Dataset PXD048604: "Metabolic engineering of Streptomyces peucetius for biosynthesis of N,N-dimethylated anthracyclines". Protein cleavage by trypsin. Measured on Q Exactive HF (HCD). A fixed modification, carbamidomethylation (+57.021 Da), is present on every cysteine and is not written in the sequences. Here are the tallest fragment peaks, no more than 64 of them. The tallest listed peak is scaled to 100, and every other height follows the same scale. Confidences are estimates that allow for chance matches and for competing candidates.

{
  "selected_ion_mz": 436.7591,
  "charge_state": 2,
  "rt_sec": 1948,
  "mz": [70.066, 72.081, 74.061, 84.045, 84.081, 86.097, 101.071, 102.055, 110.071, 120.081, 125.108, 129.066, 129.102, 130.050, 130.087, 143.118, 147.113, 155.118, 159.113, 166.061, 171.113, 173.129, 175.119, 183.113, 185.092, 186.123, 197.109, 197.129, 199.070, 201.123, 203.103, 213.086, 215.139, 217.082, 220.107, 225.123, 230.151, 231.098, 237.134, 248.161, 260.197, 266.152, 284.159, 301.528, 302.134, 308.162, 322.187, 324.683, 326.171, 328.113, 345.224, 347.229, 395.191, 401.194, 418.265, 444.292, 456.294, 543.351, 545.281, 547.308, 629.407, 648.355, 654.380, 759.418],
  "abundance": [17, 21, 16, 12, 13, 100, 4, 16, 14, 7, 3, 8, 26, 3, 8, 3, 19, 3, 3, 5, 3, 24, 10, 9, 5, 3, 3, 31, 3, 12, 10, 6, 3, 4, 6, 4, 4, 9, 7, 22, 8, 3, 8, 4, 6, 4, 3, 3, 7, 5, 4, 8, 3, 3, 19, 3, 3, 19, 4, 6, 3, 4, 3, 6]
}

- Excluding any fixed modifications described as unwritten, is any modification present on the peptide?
  No, there is none to report.

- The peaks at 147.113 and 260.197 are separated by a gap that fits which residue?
  The difference is 113.084, which corresponds to leucine or isoleucine (L/I), residue mass 113.084.

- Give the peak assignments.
  y1+ 147.113; y2+ 260.197; y5+ 543.351; y7+ 759.418; b2+ 201.123; y1-H2O+ 129.102; y1-NH3+ 130.087; y4-NH3++ 215.139; y6-H2O+ 654.380; b2-H2O+ 183.113; a2+ 173.129; internal PS 185.092; internal SE-H2O 199.070; internal SE 217.082; internal PSV-H2O 266.152; internal PSV 284.159; immonium P 70.066; immonium V 72.081; immonium E-H2O 84.045; immonium K-NH3 84.081; immonium L/I 86.097; immonium E 102.055

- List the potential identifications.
  #1 LSEPSVLK, probability 0.98

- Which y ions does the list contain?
  y1, y2, y5 and y7.

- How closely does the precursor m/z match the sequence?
  The calculated m/z comes out at 436.7580, for an error of +2.5 ppm.

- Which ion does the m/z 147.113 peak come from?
  Ion y1+ is the peak at m/z 147.113: the last residue (K), charge 1+.